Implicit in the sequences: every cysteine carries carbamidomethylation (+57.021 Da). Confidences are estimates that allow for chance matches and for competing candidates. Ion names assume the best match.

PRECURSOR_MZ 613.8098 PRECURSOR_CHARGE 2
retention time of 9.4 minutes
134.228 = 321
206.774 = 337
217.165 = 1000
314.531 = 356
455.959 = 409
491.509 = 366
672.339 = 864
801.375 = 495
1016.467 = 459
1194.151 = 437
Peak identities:
ion	m/z
y6	672.339
y7	801.375
y9	1016.467
Peptide matches:
  LPTNEPNTGQR	fairly high, 90%
Share of listed intensity explained: 36%
Backbone bonds with an ion: 3 of 10
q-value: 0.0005
Taxon: Anncaliia algerae
Order not fixed by the main ion series: L1-P2, T3-N4, P6-R11

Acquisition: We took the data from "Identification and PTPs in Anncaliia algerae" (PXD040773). The biological material was derived from Anncaliia algerae. Sample details: material: purified polar tubes from germinated spores; extract: sequential extract: 2.5% SDS, then 2.5% SDS with 100 mM DTT. Protease used: trypsin. Note that the data were acquired on Q Exactive HF with HCD fragmentation.